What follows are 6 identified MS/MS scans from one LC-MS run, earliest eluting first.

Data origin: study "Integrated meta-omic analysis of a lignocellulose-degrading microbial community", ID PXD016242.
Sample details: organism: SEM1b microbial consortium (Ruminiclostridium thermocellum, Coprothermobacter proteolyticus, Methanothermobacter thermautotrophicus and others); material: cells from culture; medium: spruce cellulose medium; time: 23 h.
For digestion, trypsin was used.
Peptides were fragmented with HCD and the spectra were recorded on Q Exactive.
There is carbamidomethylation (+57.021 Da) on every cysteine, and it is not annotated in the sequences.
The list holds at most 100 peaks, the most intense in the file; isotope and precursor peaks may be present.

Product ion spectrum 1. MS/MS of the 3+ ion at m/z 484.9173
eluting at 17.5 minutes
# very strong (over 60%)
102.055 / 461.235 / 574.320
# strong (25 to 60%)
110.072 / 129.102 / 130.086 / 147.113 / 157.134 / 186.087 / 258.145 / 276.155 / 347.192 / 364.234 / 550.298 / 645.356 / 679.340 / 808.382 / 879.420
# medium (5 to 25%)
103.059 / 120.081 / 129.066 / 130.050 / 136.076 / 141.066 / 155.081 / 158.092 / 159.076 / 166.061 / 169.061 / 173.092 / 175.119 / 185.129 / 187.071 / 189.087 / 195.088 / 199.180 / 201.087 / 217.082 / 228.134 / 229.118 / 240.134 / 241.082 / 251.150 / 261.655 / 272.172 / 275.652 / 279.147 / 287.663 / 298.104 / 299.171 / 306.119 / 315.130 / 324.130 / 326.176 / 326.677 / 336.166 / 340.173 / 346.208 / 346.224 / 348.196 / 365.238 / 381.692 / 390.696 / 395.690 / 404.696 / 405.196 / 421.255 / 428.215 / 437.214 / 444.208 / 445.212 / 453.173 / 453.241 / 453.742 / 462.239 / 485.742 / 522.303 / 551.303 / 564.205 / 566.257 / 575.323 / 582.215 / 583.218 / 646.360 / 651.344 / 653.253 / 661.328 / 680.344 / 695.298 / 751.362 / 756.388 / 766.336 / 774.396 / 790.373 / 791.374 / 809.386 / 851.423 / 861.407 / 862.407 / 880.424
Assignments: 147.113 = y1, 276.155 = y2, 347.192 = y3, 461.235 = y4, 574.320 = y5, 287.663 = y5(2+), 645.356 = y6, 774.396 = y7, 364.234 = b3, 421.255 = b4, 550.298 = b5, 275.652 = b5(2+), 679.340 = b6, 340.173 = b6(2+), 808.382 = b7, 404.696 = b7(2+), 879.420 = b8, 129.102 = y1-H2O, 130.086 = y1-NH3, 258.145 = y2-H2O, 444.208 = y4-NH3, 279.147 = y5-NH3(2+), 756.388 = y7-H2O, 346.224 = b3-H2O, 661.328 = b6-H2O, 790.373 = b7-H2O, 395.690 = b7-H2O(2+), 861.407 = b8-H2O, 199.180 = a2, 522.303 = a5, 651.344 = a6, 851.423 = a8, 157.134 = int AL-CO, 158.092 = int NA-CO, 159.076 = int GE-CO, 169.061 = int GE-H2O, 173.092 = int EA-CO, 185.129 = int AL, 186.087 = int NA, 187.071 = int GE, 195.088 = int HG, 201.087 = int EA, 228.134 = int LN, 251.150 = int IH, 299.171 = int ALN, 306.119 = int HGE-H2O, 315.130 = int NAQ[+0.9840], 324.130 = int HGE, 428.215 = int EALN, 437.214 = int IHGE, 453.173 = int HGEE, 102.055 = immonium E, 110.072 = immonium H, 103.059 = immonium E M+1, 348.196 = y3 M+1, 365.238 = b3 M+1, 405.196 = b7(2+) M+1, 445.212 = y4-NH3 M+1, 462.239 = y4 M+1, 551.303 = b5 M+1, 575.323 = y5 M+1, 646.360 = y6 M+1, 680.344 = b6 M+1, 791.374 = b7-H2O M+1, 809.386 = b7 M+1, 862.407 = b8-H2O M+1, 880.424 = b8 M+1
Best candidate: LIHGEEEALNAQ[+0.9840]K
Probability: 95%
Source protein: Tyrosine--tRNA ligase (tyrS, A3DDC9)

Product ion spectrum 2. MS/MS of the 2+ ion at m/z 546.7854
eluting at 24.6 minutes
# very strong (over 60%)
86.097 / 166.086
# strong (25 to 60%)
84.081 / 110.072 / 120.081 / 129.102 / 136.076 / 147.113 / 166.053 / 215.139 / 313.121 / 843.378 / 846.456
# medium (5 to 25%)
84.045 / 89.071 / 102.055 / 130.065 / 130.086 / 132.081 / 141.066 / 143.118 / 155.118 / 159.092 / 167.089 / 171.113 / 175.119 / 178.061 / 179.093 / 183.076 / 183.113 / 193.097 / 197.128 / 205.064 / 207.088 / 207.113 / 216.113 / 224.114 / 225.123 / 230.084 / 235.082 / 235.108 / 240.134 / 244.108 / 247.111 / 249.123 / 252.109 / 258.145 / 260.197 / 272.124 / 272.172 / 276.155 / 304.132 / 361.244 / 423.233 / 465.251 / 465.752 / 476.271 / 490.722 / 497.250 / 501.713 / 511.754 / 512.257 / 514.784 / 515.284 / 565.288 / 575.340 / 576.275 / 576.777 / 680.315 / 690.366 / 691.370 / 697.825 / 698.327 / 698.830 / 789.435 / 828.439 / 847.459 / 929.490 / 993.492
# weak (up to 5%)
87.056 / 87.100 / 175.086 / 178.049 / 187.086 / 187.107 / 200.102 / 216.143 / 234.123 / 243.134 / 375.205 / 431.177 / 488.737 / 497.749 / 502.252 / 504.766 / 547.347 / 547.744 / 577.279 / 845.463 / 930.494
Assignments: 147.113 = y1, 260.197 = y2, 361.244 = y3, 476.271 = y4, 575.340 = y5, 690.366 = y6, 789.435 = y7, 846.456 = y8, 993.492 = y9, 497.250 = y9(2+), 247.111 = b2, 304.132 = b3, 129.102 = y1-H2O, 130.086 = y1-NH3, 828.439 = y8-H2O, 929.490 = y9-CH4SO, 465.251 = y9-CH4SO(2+), 488.737 = y9-NH3(2+), 183.113 = b2-CH4SO, 240.134 = b3-CH4SO, 514.784 = precursor-CH4SO(2+), 272.124 = int GVD, 431.177 = int DVN[+0.9840]T, 84.081 = immonium K-NH3, 86.097 = immonium L/I, 87.100 = immonium L/I M+1, 465.752 = y9-CH4SO(2+) M+1, 497.749 = y9(2+) M+1, 515.284 = precursor-CH4SO(2+) M+1, 691.370 = y6 M+1, 847.459 = y8 M+1, 930.494 = y9-CH4SO M+1
Best candidate: VM[+15.9949]GVDVN[+0.9840]TLK
Probability: 99%
Source protein: Conserved carboxylase region (Cthe_0701, A3DDA7)

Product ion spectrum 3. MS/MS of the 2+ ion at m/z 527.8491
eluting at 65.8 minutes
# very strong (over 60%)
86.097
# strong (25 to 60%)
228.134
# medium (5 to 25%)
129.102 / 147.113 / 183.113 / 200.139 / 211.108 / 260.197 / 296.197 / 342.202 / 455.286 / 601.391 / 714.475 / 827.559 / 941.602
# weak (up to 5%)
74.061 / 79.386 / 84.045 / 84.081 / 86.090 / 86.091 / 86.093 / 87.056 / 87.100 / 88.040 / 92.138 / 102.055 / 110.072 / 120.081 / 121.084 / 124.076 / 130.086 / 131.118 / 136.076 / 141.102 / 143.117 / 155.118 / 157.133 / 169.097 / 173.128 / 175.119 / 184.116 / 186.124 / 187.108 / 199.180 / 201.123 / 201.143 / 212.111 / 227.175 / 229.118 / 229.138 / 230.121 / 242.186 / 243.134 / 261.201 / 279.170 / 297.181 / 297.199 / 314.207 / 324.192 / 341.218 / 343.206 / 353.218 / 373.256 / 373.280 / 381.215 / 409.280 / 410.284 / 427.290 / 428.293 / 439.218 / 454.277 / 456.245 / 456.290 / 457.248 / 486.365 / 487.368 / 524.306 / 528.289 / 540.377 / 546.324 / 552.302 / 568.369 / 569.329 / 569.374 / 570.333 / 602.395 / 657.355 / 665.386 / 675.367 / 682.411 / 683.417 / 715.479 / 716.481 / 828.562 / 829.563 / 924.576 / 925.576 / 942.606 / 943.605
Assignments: 147.113 = y1, 260.197 = y2, 373.280 = y3, 486.365 = y4, 601.391 = y5, 714.475 = y6, 827.559 = y7, 941.602 = y8, 228.134 = b2, 341.218 = b3, 569.329 = b5, 682.411 = b6, 129.102 = y1-H2O, 130.086 = y1-NH3, 242.186 = y2-H2O, 924.576 = y8-NH3, 211.108 = b2-NH3, 324.192 = b3-NH3, 552.302 = b5-NH3, 665.386 = b6-NH3, 200.139 = a2, 199.180 = int II-CO, 201.123 = int ID-CO, 227.175 = int II, 229.118 = int ID, 342.202 = int IID, 455.286 = int IIDL, 456.245 = int NIID, 84.081 = immonium K-NH3, 86.097 = immonium L/I, 87.056 = immonium N, 88.040 = immonium D, 87.100 = immonium L/I M+1, 201.143 = a2 M+1, 212.111 = b2-NH3 M+1, 229.138 = b2 M+1, 230.121 = int ID M+1, 261.201 = y2 M+1, 343.206 = int IID M+1, 456.290 = int IIDL M+1, 457.248 = int NIID M+1, 487.368 = y4 M+1, 570.333 = b5 M+1, 602.395 = y5 M+1, 683.417 = b6 M+1, 715.479 = y6 M+1, 716.481 = y6 M+2, 828.562 = y7 M+1, 829.563 = y7 M+2, 925.576 = y8-NH3 M+1, 942.606 = y8 M+1, 943.605 = y8 M+2
Best candidate: INIIDLLLK
Probability: 99%
Source protein: Tyrosine--tRNA ligase (tyrS, A3DDC9)

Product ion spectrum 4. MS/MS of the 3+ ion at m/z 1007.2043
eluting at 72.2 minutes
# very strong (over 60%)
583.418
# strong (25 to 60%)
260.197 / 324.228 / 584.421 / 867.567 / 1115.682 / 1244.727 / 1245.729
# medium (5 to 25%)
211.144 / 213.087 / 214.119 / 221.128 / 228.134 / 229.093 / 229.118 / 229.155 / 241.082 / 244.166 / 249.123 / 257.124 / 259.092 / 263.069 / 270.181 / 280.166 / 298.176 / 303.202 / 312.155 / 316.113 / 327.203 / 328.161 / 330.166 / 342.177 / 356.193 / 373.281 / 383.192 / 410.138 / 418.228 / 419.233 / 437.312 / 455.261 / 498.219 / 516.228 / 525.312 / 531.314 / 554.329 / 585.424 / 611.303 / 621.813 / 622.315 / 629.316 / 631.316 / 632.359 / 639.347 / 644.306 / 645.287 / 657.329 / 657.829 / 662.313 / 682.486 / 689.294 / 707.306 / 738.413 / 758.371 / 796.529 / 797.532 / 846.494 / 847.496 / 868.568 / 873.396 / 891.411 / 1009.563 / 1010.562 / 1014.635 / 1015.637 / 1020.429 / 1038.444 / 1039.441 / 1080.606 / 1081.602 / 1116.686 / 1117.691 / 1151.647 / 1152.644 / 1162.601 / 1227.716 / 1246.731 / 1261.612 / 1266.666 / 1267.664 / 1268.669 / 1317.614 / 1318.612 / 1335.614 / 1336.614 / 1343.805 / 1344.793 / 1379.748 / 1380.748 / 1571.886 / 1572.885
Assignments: 260.197 = y2, 373.281 = y3, 583.418 = y5, 682.486 = y6, 796.529 = y7, 867.567 = y8, 1014.635 = y9, 1115.682 = y10, 1244.727 = y11, 1343.805 = y12, 1571.886 = y14, 330.166 = b3, 516.228 = b5, 629.316 = b6, 891.411 = b8, 1038.444 = b9, 1335.614 = b12, 312.155 = b3-H2O, 498.219 = b5-H2O, 611.303 = b6-H2O, 758.371 = b7-H2O, 873.396 = b8-H2O, 1020.429 = b9-H2O, 1317.614 = b12-H2O, 211.144 = int PL, 214.119 = int NV, 221.128 = int TF-CO, 228.134 = int LN, 229.093 = int NN, 229.118 = int VE, 241.082 = int EQ[+0.9840]-H2O, 249.123 = int TF, 259.092 = int EQ[+0.9840], 263.069 = int DM[+15.9949], 280.166 = int PTV-H2O, 298.176 = int PTV, 316.113 = int EQ[+0.9840]G, 324.228 = int PLI, 327.203 = int VLN, 328.161 = int NNV, 342.177 = int LNN, 410.138 = int FDM[+15.9949], 437.312 = int PLII, 639.347 = int PTVLNN, 584.421 = y5 M+1, 585.424 = y5 M+2, 797.532 = y7 M+1, 868.568 = y8 M+1, 1015.637 = y9 M+1, 1039.441 = b9 M+1, 1116.686 = y10 M+1, 1117.691 = y10 M+2, 1245.729 = y11 M+1, 1246.731 = y11 M+2, 1318.612 = b12-H2O M+1, 1336.614 = b12 M+1, 1572.885 = y14 M+1
Best candidate: TVEQ[+0.9840]GLFDM[+15.9949]PTVLNNVETFANVPLIIK
Probability: 99%
Source protein: NADH dehydrogenase (Quinone) (Cthe_0429, A3DCI8)

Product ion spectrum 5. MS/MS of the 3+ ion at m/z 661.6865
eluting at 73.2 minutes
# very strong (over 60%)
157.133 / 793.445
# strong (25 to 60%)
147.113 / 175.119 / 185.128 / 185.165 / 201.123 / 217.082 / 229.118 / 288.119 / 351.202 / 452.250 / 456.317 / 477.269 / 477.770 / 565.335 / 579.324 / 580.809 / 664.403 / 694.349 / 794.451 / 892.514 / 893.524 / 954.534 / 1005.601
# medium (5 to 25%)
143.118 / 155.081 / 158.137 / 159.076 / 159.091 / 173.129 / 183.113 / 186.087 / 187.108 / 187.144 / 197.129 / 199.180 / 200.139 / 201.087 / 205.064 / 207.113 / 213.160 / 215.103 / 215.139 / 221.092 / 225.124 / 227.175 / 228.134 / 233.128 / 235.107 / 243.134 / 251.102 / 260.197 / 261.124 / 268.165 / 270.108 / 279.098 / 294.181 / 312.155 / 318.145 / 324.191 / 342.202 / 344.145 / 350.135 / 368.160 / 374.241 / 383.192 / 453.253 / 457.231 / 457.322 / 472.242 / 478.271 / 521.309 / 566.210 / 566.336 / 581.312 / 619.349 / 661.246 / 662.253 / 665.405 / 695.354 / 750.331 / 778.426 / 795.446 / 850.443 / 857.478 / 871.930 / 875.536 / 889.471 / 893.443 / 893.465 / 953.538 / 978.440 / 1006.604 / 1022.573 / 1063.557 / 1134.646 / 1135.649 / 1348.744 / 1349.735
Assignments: 147.113 = y1, 294.181 = y2, 351.202 = y3, 452.250 = y4, 565.335 = y5, 664.403 = y6, 793.445 = y7, 892.514 = y8, 1005.601 = y9, 1134.646 = y10, 1348.744 = y12, 185.128 = b2, 472.242 = b5, 750.331 = b7, 978.440 = b9, 324.191 = y6-NH3(2+), 268.165 = b3-H2O, 383.192 = b4-H2O, 157.133 = a2, 270.108 = int TDA-H2O, 288.119 = int TDA, 342.202 = int VEL, 344.145 = int N[+0.9840]VE, 350.135 = int DAY, 457.231 = int N[+0.9840]VEL, 158.137 = a2 M+1, 453.253 = y4 M+1, 566.336 = y5 M+1, 665.405 = y6 M+1, 794.451 = y7 M+1, 893.524 = y8 M+1, 1006.604 = y9 M+1, 1135.649 = y10 M+1
Best candidate: AITDAYN[+0.9840]VELVEVLTGFK
Probability: 98%
Source protein: Phosphoglucomutase (Cthe_1265, A3DEW8)

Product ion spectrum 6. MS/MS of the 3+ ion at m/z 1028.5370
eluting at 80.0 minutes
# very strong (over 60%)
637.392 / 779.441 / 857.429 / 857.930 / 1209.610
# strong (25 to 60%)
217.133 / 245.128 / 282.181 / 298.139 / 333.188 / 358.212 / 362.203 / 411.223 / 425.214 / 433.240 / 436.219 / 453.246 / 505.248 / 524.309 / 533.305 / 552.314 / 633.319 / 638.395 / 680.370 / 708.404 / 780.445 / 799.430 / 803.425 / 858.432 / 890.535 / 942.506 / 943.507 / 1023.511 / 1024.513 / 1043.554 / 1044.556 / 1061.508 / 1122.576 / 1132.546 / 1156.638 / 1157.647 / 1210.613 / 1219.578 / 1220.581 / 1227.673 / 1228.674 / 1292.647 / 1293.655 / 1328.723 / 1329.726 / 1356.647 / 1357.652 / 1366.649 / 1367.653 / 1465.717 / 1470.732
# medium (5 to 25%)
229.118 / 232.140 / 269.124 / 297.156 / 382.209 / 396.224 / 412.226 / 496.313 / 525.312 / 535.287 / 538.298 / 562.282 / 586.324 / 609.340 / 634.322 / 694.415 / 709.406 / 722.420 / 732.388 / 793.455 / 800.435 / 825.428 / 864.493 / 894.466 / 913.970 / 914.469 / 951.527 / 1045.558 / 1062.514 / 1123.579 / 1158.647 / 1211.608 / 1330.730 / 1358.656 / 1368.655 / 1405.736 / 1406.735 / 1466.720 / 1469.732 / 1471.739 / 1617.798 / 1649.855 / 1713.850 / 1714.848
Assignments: 362.203 = y4, 433.240 = y5, 562.282 = y6, 633.319 = y7, 732.388 = y8, 803.425 = y9, 1061.508 = y11, 1132.546 = y12, 1219.578 = y13, 1366.649 = y14, 1465.717 = y15, 269.124 = b3, 382.209 = b4, 453.246 = b5, 552.314 = b6, 609.340 = b7, 722.420 = b8, 793.455 = b9, 864.493 = b10, 951.527 = b11, 436.219 = b5-NH3, 535.287 = b6-NH3, 1328.723 = b16-H2O, 1329.726 = b16-NH3, 282.181 = int PIA, 297.156 = int PGAA, 396.224 = int NPIA, 634.322 = y7 M+1, 1062.514 = y11 M+1, 1220.581 = y13 M+1, 1330.730 = b16-NH3 M+1, 1367.653 = y14 M+1, 1368.655 = y14 M+2, 1466.720 = y15 M+1
Best candidate: GNPIAVGLAASPGAAVGTLVFSAEEAVAEASAGK via the M+1 peak
Probability: 90%
Source protein: Pyruvate, phosphate dikinase (ppdK, B5Y7V7)